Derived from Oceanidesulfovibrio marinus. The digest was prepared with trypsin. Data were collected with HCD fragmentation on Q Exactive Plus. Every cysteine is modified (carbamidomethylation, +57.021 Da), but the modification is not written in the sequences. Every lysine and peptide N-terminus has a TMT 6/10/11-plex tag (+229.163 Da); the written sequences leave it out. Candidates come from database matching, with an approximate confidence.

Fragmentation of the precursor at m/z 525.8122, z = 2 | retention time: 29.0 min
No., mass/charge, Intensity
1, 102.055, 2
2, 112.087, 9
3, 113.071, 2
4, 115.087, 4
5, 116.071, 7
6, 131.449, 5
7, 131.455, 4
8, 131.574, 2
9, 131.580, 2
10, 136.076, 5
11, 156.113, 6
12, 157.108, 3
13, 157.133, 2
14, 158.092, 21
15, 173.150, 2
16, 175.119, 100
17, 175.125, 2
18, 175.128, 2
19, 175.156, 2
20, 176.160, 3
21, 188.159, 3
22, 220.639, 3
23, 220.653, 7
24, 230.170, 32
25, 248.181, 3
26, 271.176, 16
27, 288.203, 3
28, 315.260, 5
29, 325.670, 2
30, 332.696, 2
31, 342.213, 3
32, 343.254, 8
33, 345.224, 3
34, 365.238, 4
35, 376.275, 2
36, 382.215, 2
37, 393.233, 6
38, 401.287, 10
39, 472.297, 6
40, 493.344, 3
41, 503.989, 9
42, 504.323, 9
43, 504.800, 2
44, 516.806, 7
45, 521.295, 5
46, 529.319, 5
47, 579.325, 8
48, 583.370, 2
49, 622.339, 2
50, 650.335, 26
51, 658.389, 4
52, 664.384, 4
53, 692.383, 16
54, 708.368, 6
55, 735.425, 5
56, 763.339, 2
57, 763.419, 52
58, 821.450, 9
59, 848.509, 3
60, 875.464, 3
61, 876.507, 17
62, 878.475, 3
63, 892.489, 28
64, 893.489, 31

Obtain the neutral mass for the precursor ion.
With 1.00728 as the proton mass, (m/z − 1.00728) × 2 = 1049.610 Da.

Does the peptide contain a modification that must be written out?
No, nothing to report.

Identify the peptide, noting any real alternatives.
LEGYALR (very strong, 98%)

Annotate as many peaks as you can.
102.055 imm. E, 112.087 imm. R-NH3, 136.076 imm. Y, 157.108 y1-H2O, 158.092 y1-NH3, 175.119 y1, 230.170 intact tag, 271.176 y2-NH3, 288.203 y2, 315.260 a1, 342.213 y3-NH3, 343.254 b1, 472.297 b2, 516.806 precursor-H2O^2, 529.319 b3, 579.325 y5, 664.384 a4, 692.383 b4, 708.368 y6, 735.425 a5, 763.419 b5, 848.509 a6, 876.507 b6

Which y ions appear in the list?
y1, y2, y5 and y6.

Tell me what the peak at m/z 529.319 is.
The peak at m/z 529.319 comes from b3, that is, the first 3 residues (LEG), charge 1+.